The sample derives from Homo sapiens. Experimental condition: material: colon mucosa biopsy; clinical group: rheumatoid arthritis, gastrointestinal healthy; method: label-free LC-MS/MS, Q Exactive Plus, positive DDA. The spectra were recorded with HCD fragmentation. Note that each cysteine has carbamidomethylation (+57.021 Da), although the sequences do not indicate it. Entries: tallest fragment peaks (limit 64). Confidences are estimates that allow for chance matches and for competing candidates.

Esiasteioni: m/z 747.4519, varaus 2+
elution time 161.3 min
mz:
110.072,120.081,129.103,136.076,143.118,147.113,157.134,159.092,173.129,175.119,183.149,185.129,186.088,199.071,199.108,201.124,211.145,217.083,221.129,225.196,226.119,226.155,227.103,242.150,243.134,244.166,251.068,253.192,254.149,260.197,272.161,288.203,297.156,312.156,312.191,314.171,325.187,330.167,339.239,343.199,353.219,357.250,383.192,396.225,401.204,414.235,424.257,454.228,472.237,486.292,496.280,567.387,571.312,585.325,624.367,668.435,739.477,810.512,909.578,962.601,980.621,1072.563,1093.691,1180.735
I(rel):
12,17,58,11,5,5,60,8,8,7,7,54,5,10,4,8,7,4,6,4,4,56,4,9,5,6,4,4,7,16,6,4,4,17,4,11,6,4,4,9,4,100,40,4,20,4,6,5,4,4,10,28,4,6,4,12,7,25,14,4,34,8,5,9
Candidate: AIESIAVAATPIPKL
Confidence in the match: high
Formula: C69H120N16O20; Monoisotopic mass: 1492.8865 Da; Bond coverage: 11 of 14; Protein: Dipeptidyl peptidase 1 (CTSC, P53634); Location: 449-463; Protein's organism: Homo sapiens
Annotation: a2 (157.134) | int SI-28 (173.129) | int PI-28 (183.149) | b2 (185.129) | int ES-18 (199.071) | int TP (199.108) | int SI (201.124) | int PI (211.145) | int ES (217.083) | int PK (226.155) | int AVA (242.150) | int IE (243.134) | int SIA-18 (254.149) | y2 (260.197) | int SIA (272.161) | int IES-18 (312.156) | int TPI (312.191) | b3 (314.171) | int IES (330.167) | y3-18 (339.239) | int VAAT (343.199) | y3 (357.250) | b4-18 (383.192) | b4 (401.204) | b5-18 (496.280) | y5 (567.387) | b6 (585.325) | y6 (668.435) | y7 (739.477) | y8 (810.512) | y9 (909.578) | y10-18 (962.601) | y10 (980.621) | y11 (1093.691) | y12 (1180.735)